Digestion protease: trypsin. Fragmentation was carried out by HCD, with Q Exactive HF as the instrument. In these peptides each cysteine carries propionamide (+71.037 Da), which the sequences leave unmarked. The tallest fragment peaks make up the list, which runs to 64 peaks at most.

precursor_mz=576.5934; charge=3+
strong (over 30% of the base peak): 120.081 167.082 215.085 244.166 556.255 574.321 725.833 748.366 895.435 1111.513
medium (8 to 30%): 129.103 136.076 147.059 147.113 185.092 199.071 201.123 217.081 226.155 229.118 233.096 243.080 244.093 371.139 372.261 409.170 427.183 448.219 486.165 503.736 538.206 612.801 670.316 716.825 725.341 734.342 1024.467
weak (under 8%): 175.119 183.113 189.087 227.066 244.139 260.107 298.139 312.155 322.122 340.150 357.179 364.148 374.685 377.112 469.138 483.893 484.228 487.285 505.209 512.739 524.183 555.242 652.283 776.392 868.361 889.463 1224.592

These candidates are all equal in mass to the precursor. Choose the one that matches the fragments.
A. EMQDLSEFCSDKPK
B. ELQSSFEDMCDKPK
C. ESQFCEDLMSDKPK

EMQDLSEFCSDKPK (A). The b and y ions that match come to 17 for A, 4 for B and 6 for C.

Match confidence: firm
What each peak is:
imm. F	120.081
y1-H2O	129.103
y1	147.113
int. LS-H2O	183.113
int. SE-CO	189.087
int. SE-H2O	199.071
int. LS	201.123
int. SE	217.081
y2-H2O	226.155
int. DL	229.118
a2	233.096
b2-H2O	243.080
int. QD	244.093
y2	244.166
int. MQ	260.107
int. FC	322.122
int. QDL	357.179
int. SEF	364.148
b3-H2O	371.139
y3	372.261
y6(2+)	374.685
int. CSD	377.112
y7(2+)	448.219
b4-H2O	486.165
y4	487.285
y8-H2O(2+)	503.736
int. CSDK	505.209
y8(2+)	512.739
int. FCSD	524.183
y9(2+)	556.255
y5	574.321
y10(2+)	612.801
y11(2+)	670.316
y12-H2O(2+)	725.341
y12-NH3(2+)	725.833
y12(2+)	734.342
y6	748.366
y7	895.435
y8	1024.467
y9	1111.513
y10	1224.592